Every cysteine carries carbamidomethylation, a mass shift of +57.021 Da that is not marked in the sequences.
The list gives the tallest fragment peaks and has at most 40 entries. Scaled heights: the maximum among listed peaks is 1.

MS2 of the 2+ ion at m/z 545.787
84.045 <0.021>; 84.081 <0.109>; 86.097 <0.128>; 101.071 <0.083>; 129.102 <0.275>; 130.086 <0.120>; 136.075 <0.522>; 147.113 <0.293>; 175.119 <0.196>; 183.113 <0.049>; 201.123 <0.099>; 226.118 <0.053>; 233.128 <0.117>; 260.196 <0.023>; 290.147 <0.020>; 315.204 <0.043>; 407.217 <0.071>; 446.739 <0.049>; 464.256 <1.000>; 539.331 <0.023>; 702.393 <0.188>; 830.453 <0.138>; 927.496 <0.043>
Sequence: YPQYHAALK - 99%
Modified residues: none; Chemical formula: C52H75N13O13; Calculated monoisotopic mass: 1089.5607 Da; Share of listed intensity explained: 88%; Bond coverage: 6 of 8; Precursor neutral mass: 1089.559 Da; Residues the ladder does not order: H5-A7
Fragment assignments:
84.045  imm. Q-NH3
84.081  imm. K-NH3
86.097  imm. L/I
101.071  imm. Q
129.102  y1-H2O
130.086  y1-NH3
136.075  imm. Y
147.113  y1
226.118  int. PQ
233.128  a2
260.196  y2
407.217  y7-NH3^2
464.256  y8^2
539.331  y5
702.393  y6
830.453  y7
927.496  y8

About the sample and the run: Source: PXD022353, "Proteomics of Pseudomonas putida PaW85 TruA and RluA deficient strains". The analysed material came from Pseudomonas putida KT2440. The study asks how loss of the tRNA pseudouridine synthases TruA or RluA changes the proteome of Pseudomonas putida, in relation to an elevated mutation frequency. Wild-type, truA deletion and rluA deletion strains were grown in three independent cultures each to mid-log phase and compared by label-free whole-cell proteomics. The sample: strain: PaW85 (KT2440 isogenic); material: whole cells; genotype: wild type; medium: M9 glucose + casamino acids; time: mid-log phase. The proteins were cleaved with trypsin. Acquisition instrument: LTQ Orbitrap XL.